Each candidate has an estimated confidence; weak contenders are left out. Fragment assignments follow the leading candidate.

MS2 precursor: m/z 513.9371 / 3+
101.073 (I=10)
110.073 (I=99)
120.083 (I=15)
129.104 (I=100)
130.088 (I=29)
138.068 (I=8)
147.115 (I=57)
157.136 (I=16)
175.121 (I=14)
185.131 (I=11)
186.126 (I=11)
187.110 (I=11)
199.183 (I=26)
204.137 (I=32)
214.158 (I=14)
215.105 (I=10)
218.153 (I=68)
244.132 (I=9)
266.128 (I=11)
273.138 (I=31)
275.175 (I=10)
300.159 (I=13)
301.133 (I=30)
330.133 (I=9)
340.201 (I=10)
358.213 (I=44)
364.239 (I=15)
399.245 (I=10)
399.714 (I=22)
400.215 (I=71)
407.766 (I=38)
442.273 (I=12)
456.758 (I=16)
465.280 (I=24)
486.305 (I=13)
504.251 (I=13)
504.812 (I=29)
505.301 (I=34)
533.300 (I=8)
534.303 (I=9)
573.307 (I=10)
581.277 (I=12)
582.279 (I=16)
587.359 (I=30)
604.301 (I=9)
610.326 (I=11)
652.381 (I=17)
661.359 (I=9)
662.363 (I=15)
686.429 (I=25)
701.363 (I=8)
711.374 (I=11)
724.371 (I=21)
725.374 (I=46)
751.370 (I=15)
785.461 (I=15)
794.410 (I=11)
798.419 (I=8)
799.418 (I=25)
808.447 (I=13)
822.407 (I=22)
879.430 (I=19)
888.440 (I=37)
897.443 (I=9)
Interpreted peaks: 101.07 immonium Q, 120.08 immonium F, 129.10 y1-H2O, 130.09 y1-NH3, 147.12 y1, 218.15 y2, 573.31 b5, 610.33 y6, 701.36 b6, 711.37 y7, 822.41 y8-NH3
Possible peptides:
* RELSSQQTGFSTAK (prob. 90%)
Mods: none
Elemental formula: C64H106N20O24
Mass error: +13.4 ppm
Bonds covered: 6 of 13
Probably mixed in: LLHQISDAK/2 at m/z 512.80, with 364.24 b3, 533.30 y5, 661.36 y6, 798.42 y7

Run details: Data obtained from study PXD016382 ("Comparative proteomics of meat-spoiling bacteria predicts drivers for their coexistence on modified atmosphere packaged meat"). Proteins were cut into peptides with trypsin. Acquired on Q Exactive HF-X with HCD.